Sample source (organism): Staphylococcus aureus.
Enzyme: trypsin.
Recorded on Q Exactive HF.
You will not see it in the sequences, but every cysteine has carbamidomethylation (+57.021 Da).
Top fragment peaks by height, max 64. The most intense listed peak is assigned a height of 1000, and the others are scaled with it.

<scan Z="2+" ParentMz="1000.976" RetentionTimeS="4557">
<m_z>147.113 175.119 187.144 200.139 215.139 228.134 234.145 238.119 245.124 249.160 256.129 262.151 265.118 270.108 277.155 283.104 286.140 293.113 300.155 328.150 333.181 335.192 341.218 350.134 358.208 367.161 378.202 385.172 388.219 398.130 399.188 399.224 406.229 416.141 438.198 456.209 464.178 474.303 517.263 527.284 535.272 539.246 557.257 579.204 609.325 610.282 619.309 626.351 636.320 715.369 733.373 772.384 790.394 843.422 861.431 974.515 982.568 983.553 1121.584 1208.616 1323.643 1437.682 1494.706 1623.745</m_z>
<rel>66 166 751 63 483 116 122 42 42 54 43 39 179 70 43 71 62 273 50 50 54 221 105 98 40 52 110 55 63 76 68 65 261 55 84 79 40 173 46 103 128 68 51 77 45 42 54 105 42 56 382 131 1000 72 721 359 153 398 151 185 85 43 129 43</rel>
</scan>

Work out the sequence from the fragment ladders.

For the precursor at m/z 1000.976 in charge state 2+, the neutral mass is 1999.937 Da.

y ladder from the C-terminus, baseline water + proton = 19.018:
y1 147.113: +128.095 = K
y2 234.145: +87.032 = S
y3 335.192: +101.047 = T
y4 406.229: +71.037 = A
y5 535.272: +129.043 = E
y6 636.320: +101.048 = T
y7 733.373: +97.053 = P
y8 790.394: +57.021 = G
y9 861.431: +71.037 = A
y10 974.515: +113.084 = L/I
y11 1121.584: +147.069 = F
y12 1208.616: +87.032 = S
y13 1323.643: +115.027 = D
y14 1437.682: +114.039 = N
y15 1494.706: +57.024 = G
y16 1623.745: +129.039 = E
From the last y ion to the whole peptide (MH+): 377.20 = residues left unassigned

b series, reading in from the N-terminus, initial value a proton (1.007):
b2 215.139: +214.132 = tentatively L/I + T, order unknown
b3 378.202: +163.063 = Y

Sequence with mass gaps: [gap 214.132]YEGNDSFLAGPTEATSK. Leu and Ile weigh the same, so both are written L.

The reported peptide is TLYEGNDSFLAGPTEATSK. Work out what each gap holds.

- TL: calculated 214.132, observed 214.132
Its calculated mass is 1999.937 Da, and the precursor gives 1999.937.

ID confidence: 99%
Explained peaks:
mz,ion
147.113,y1
234.145,y2
335.192,y3
406.229,y4
535.272,y5
636.320,y6
733.373,y7
790.394,y8
861.431,y9
974.515,y10
1121.584,y11
1208.616,y12
1323.643,y13
1437.682,y14
1494.706,y15
1623.745,y16
215.139,b2
378.202,b3
388.219,y4-H2O
517.263,y5-H2O
715.369,y7-H2O
772.384,y8-H2O
843.422,y9-H2O
187.144,a2
238.119,GPT-H2O internal
249.160,LY-CO internal
256.129,GPT internal
265.118,YE-CO internal
277.155,LY internal
293.113,YE internal
328.150,PTE internal
350.134,YEG internal
385.172,GPTE internal
399.188,PTEA internal
416.141,EGND internal
464.178,YEGN internal